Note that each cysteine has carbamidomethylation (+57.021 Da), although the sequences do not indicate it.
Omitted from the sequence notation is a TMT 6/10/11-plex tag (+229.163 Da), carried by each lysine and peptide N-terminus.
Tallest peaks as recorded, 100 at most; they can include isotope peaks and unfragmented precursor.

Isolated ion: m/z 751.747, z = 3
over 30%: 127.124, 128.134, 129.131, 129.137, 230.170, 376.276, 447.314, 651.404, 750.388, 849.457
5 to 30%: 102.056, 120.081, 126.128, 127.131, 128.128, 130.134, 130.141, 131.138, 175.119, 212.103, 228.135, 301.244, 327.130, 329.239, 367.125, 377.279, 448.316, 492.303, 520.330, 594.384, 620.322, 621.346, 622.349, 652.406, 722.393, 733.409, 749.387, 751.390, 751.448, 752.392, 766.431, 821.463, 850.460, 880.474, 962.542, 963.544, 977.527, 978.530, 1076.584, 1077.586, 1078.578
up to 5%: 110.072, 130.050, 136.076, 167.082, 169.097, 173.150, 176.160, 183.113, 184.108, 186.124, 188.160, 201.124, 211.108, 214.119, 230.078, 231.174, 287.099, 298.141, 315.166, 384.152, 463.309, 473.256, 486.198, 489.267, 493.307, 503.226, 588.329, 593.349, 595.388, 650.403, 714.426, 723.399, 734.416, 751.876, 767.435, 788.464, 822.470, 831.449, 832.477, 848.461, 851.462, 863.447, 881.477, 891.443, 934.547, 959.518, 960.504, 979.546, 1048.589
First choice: VYEEVLNVTPNDGFAK - very high, 99%
Theoretical neutral mass: 2252.2094 Da | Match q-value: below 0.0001 | Protein match: Aspartyl/asparaginyl beta-hydroxylase (Asph, Q8BSY0) | Location: 459-474 | Species: Mus musculus | Measured neutral mass: 2252.219 Da
Fragment assignments: 849.457 = b5 | 230.170 = intact tag | 376.276 = y1 | 447.314 = y2 | 127.124 = reporter ion | 129.131 = reporter ion | 651.404 = y4 | 128.134 = reporter ion | 129.137 = reporter ion | 977.527 = y7 | 962.542 = b6 | 131.138 = reporter ion | 621.346 = b3 | 850.460 = b5 iso1 | 130.134 = reporter ion | 130.141 = reporter ion | 1076.584 = b7 | 127.131 = reporter ion | 126.128 = reporter ion | 329.239 = b1 | 128.128 = reporter ion | 766.431 = y5 | 978.530 = y7 iso1 | 492.303 = b2 | 880.474 = y6 | 594.384 = y3 | 821.463 = a5 | 652.406 = y4 iso1 | 327.130 = internal PND | 1077.586 = b7 iso1 | 120.081 = imm. F | 212.103 = internal PN | 963.544 = b6 iso1 | 228.135 = internal LN | 301.244 = a1 | 448.316 = y2 iso1 | 377.279 = y1 iso1 | 622.349 = b3 iso1 | 102.056 = imm. E | 593.349 = a3 | 201.124 = internal VT | 230.078 = internal ND | 214.119 = internal NV | 767.435 = y5 iso1 | 851.462 = b5 iso2 | 881.477 = y6 iso1 | 1048.589 = a7 | 136.076 = imm. Y | 231.174 = intact tag iso1 | 186.124 = internal NV-CO | 183.113 = internal VT-H2O | 822.470 = a5 iso1 | 489.267 = y7^2+ | 184.108 = internal PN-CO | 959.518 = y7-H2O | 863.447 = y6-NH3 | 831.449 = b5-H2O | 384.152 = internal PNDG | 934.547 = a6 | 960.504 = y7-NH3 | 315.166 = internal NVT | 595.388 = y3 iso1 | 287.099 = internal NDG | 493.307 = b2 iso1

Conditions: Source species: Mus musculus. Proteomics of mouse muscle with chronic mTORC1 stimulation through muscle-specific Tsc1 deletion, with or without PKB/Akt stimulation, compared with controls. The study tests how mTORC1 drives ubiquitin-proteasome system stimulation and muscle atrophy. Sample details: material: skeletal muscle. Peptides were produced with trypsin as the protease. Recorded on Q Exactive HF.